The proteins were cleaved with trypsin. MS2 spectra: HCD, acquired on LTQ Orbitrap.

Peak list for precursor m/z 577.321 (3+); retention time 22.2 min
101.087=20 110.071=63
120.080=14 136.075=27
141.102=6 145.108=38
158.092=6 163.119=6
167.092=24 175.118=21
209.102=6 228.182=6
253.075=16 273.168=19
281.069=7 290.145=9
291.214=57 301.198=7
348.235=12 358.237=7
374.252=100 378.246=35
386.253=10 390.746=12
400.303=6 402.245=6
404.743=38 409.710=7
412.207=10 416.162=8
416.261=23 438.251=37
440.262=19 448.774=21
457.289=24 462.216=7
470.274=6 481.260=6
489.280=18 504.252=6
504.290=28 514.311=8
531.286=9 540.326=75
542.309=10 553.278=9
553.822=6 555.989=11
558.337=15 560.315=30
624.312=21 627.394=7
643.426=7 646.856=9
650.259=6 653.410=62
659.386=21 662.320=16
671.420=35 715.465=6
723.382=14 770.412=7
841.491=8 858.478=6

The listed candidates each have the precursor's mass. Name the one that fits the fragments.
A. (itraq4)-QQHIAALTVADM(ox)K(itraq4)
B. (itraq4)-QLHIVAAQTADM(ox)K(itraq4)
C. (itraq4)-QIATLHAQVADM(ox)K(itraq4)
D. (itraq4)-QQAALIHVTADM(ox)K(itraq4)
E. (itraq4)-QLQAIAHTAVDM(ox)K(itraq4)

Answer: C, (itraq4)-QIATLHAQVADM(ox)K(itraq4). Compare the matched b and y ions: 9 for A, 8 for B, 15 for C, 7 for D and 9 for E.

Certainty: firm
Ion assignments: H immonium (110.071); intact tag (145.108); internal-HA (209.102); b1 (273.168); y1 (291.214); y2-64 (374.252); b2 (386.253); b6^2 (404.743); y2 (438.251); b7^2 (440.262); b3 (457.289); y3-64 (489.280); b8^2 (504.290); b4-18 (540.326); y3 (553.278); b9^2 (553.822); prec-64^3 (555.989); b4 (558.337); y4-64 (560.315); y4 (624.312); a5 (643.426); b11^2 (646.856); b5-18 (653.410); y5-64 (659.386); b5 (671.420); y5 (723.382); y7-64 (858.478)